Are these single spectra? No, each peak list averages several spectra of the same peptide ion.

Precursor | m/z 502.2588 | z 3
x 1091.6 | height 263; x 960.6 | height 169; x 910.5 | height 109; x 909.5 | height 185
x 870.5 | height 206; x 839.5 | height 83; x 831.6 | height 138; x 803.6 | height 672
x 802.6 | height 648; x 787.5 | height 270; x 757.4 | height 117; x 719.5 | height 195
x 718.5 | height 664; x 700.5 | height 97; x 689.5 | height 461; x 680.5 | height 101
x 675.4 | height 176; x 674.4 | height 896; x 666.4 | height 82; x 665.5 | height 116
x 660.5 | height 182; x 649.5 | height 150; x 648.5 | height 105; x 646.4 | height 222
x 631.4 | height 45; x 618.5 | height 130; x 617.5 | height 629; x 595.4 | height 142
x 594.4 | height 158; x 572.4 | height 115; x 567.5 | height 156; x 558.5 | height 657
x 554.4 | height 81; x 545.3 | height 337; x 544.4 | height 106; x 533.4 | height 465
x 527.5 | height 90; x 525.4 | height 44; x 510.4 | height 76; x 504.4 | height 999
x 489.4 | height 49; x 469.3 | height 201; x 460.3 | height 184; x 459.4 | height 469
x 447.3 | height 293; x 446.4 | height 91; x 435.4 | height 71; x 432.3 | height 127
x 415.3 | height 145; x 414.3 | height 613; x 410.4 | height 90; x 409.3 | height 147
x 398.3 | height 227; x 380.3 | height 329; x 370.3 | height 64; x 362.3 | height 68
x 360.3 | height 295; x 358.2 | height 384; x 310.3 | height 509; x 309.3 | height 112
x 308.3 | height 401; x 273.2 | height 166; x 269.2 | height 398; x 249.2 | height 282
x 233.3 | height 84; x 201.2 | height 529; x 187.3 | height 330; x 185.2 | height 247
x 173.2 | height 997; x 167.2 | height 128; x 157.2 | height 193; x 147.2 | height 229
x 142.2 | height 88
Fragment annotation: 504.4 [y4+], 674.4 [b5+], 718.5 [y6+], 617.5 [y5+], 414.3 [b3+], 310.3 [y2+], 545.3 [b4+], 447.3 [y3+], 249.2 [a2+], 787.5 [b6+], 1091.6 [y9+], 147.2 [y1+], 646.4 [a5+], 870.5 [b7-H2O+], 719.5 [y6+ M+1], 675.4 [b5+ M+1], 960.6 [y8+], 273.2 [b4++], 415.3 [b3+ M+1], 831.6 [y7+], 618.5 [y5+ M+1]
Candidate: LYHMEITLGHYK (secure)
Modifications: none; Chemical formula: C70H105N17O18S; Monoisotopic mass: 1503.7544 Da; Explained intensity: 39%; Bond coverage: 9 of 11; Order taken from the database: L1-H3

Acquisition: The specimen is from Zea mays. Method used for fragmentation: HCD. Expect fragment mass errors of up to 0.5 m/z.